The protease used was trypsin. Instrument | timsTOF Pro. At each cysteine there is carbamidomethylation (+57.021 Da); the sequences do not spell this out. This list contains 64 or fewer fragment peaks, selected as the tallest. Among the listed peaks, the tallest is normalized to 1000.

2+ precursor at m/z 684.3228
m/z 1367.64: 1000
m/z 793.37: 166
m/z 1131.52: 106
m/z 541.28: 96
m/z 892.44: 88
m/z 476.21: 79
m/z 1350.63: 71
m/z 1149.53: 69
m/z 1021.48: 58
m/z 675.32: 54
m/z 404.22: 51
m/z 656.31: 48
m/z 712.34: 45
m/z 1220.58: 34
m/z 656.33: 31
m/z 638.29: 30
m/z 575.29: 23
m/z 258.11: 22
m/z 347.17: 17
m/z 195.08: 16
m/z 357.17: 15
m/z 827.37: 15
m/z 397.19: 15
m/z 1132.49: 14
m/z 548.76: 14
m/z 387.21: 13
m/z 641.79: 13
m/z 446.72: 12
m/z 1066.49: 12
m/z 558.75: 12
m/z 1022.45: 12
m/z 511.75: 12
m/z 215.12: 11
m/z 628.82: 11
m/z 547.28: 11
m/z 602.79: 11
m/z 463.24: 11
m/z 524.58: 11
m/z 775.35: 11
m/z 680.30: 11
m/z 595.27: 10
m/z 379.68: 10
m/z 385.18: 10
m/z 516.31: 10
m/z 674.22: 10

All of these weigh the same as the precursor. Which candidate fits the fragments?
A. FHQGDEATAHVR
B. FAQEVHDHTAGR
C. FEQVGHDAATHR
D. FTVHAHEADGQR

B (FAQEVHDHTAGR). The b and y ions that match come to 1 for A, 15 for B, 1 for C and 3 for D.

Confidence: firm
Interpreted peaks:
* 215.12 = y2-NH3
* 258.11 = internal QE
* 347.17 = b3
* 397.19 = y7++
* 404.22 = y4
* 446.72 = y8++
* 476.21 = b4
* 541.28 = y5
* 547.28 = a5
* 575.29 = b5
* 638.29 = y6-H2O
* 656.31 = y6
* 675.32 = precursor-H2O++
* 712.34 = b6
* 775.35 = y7-H2O
* 793.37 = y7
* 827.37 = b7
* 892.44 = y8
* 1021.48 = y9
* 1131.52 = y10-H2O
* 1132.49 = y10-NH3
* 1149.53 = y10
* 1220.58 = y11
* 1367.64 = precursor